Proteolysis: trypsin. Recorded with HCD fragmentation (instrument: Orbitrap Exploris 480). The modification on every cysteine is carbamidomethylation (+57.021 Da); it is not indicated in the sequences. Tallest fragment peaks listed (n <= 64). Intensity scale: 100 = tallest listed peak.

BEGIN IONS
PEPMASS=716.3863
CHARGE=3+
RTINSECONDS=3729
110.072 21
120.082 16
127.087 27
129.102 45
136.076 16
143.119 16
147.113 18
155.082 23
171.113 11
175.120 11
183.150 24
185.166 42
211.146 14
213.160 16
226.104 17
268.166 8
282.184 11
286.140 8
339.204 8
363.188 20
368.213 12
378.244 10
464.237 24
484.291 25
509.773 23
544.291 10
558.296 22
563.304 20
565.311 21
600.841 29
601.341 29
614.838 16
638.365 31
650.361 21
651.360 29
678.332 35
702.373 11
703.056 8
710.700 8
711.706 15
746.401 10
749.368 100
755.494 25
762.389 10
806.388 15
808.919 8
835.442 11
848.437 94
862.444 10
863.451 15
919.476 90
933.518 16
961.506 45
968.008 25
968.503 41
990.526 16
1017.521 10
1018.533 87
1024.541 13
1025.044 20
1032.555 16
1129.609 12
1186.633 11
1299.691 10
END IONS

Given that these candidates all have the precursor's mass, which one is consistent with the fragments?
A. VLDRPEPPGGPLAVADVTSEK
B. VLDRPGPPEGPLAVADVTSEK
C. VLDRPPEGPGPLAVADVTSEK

Option B: VLDRPGPPEGPLAVADVTSEK. Matched b and y fragment ions: 23 for A, 25 for B and 23 for C.

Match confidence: 0.99
Peak assignments: 127.087 PG-CO internal, 129.102 y1-H2O, 143.119 AV-CO internal, 147.113 y1, 155.082 PG internal, 171.113 AV internal, 183.150 PL-CO internal, 185.166 a2, 211.146 PL internal, 213.160 b2, 268.166 GPL internal, 282.184 PLA internal, 286.140 VAD internal, 339.204 GPLA internal, 363.188 y3, 368.213 b7^2, 464.237 y4, 484.291 b4, 509.773 b10^2, 558.296 b11^2, 563.304 y5, 565.311 y11^2, 614.838 b12^2, 638.365 b6, 650.361 b13^2, 678.332 y6, 710.700 precursor-NH3^3, 749.368 y7, 848.437 y8, 919.476 y9, 933.518 a9, 961.506 b9, 968.008 y19^2, 968.503 y19^2 13C, 1018.533 b10, 1024.541 y20^2, 1025.044 y20^2 13C, 1032.555 y10, 1129.609 y11, 1186.633 y12, 1299.691 b13